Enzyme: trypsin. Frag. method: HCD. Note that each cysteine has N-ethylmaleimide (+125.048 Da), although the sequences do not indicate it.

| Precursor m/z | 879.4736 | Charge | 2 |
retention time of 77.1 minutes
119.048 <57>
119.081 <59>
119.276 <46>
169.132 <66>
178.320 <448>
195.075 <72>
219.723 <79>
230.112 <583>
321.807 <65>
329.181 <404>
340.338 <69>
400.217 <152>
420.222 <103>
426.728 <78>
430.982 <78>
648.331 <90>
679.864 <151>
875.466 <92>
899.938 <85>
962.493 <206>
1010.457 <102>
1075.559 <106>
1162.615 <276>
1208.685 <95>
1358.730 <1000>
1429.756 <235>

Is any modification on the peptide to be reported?
The answer is no.

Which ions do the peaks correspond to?
| m/z | ion |
|---|---|
| 230.112 | b_2+ |
| 329.181 | b_3+ |
| 400.217 | b_4+ |
| 420.222 | y_3+ |
| 648.331 | y_5+ |
| 679.864 | y_12++ |
| 875.466 | y_7+ |
| 962.493 | y_8+ |
| 1075.559 | y_9+ |
| 1162.615 | y_10+ |
| 1358.730 | y_12+ |
| 1429.756 | y_13+ |

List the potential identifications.
#1 TQVAPVSLSNIEVSWK - firm

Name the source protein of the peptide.
Cytochrome c oxidase subunit IV (AAT19DRAFT_13628, A0A2T0AC31, Rhodotorula toruloides), residues 21 to 36 (shared; other genes: 1).

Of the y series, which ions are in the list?
y3, y5, y7, y8, y9, y10, y12 and y13.